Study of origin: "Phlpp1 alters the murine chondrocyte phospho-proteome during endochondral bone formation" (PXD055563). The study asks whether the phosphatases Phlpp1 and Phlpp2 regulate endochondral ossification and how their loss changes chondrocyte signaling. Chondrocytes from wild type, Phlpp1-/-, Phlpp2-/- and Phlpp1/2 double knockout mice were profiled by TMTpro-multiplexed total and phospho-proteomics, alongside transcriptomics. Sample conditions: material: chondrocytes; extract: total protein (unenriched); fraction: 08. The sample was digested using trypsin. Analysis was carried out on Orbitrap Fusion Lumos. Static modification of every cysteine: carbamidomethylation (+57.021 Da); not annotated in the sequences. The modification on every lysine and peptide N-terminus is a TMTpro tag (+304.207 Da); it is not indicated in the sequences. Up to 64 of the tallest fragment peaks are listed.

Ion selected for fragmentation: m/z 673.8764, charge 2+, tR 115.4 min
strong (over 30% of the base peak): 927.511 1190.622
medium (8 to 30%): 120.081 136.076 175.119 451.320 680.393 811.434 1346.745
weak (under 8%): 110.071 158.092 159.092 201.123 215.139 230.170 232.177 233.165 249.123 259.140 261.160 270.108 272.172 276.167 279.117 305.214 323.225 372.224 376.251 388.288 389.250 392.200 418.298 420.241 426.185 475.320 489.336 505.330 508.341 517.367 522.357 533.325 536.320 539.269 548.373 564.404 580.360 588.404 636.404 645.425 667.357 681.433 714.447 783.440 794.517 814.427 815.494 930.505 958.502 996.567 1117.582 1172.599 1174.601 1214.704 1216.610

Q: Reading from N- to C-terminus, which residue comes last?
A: Arginine (R)

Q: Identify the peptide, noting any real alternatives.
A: DIFMFITR
Reliability: 0.99
Other contenders: none

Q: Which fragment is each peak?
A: 927.51: y7; 1346.75: precursor; 120.08: immonium F; 175.12: y1; 811.43: b4; 680.39: b3; 958.50: b5; 420.24: b1; 305.21: whole tag; 533.33: b2; 259.14: y2-NH3; 536.32: y4; 667.36: y5; 276.17: y2; 814.43: y6; 392.20: int IFM; 158.09: y1-NH3; 389.25: y3; 426.19: int FMF; 930.51: a5; 783.44: a4; 539.27: int IFMF; 372.22: y3-NH3; 505.33: a2

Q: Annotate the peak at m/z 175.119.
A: The peak at m/z 175.119 comes from y1, that is, the last residue (R), charge 1+.

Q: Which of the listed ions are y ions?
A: y1, y2, y3, y4, y5, y6 and y7.